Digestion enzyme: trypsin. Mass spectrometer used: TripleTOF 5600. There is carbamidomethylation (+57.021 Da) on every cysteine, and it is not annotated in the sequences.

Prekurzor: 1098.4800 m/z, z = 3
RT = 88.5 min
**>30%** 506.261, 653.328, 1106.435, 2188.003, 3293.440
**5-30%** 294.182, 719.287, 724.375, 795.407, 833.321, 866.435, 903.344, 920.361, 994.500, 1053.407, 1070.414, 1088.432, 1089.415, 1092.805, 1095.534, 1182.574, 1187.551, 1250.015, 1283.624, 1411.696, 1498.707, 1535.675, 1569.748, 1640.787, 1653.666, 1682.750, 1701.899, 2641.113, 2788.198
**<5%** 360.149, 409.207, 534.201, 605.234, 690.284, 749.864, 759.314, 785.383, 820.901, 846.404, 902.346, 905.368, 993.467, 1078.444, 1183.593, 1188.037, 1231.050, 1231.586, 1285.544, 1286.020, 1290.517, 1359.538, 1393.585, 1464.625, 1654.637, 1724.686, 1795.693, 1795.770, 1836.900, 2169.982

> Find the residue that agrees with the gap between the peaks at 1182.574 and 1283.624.
The gap comes to 101.050. The residue that fits is threonine (T), residue mass 101.048.

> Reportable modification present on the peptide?
Yes - phosphorylation on S13.

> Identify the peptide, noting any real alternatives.
SSTEEANNSWPSS[Phospho]PVAASQTSTQAAAFPDFK
How sure: probable
Could also be: none in contention

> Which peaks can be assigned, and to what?
294.182 [y2] | 409.207 [y3] | 506.261 [y4] | 534.201 [b5] | 605.234 [b6] | 653.328 [y5] | 719.287 [b7] | 724.375 [y6] | 749.864 [y14++] | 785.383 [y15++] | 795.407 [y7] | 820.901 [y16++] | 833.321 [b8] | 866.435 [y8] | 902.346 [b9-H2O] | 903.344 [b9-NH3] | 920.361 [b9] | 993.467 [y19-H2O++] | 994.500 [y9] | 1078.444 [a10] | 1088.432 [b10-H2O] | 1089.415 [b10-NH3] | 1092.805 [precursor-NH3+++] | 1095.534 [y10] | 1106.435 [b10] | 1182.574 [y11] | 1187.551 [y22++] | 1231.050 [y23++] | 1283.624 [y12] | 1290.517 [b12] | 1359.538 [b13-H3PO4] | 1411.696 [y13] | 1498.707 [y14] | 1569.748 [y15] | 1640.787 [y16] | 1653.666 [b15] | 1724.686 [b16] | 1795.693 [b17] | 1836.900 [y18] | 2169.982 [y21-H2O] | 2188.003 [y21] | 2641.113 [b26] | 2788.198 [b27] | 3293.440 [precursor]

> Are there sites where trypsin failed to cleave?
None present.

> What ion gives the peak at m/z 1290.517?
You are looking at b12 at m/z 1290.517, which corresponds to the first 12 residues (SSTEEANNSWPS), charge 1+.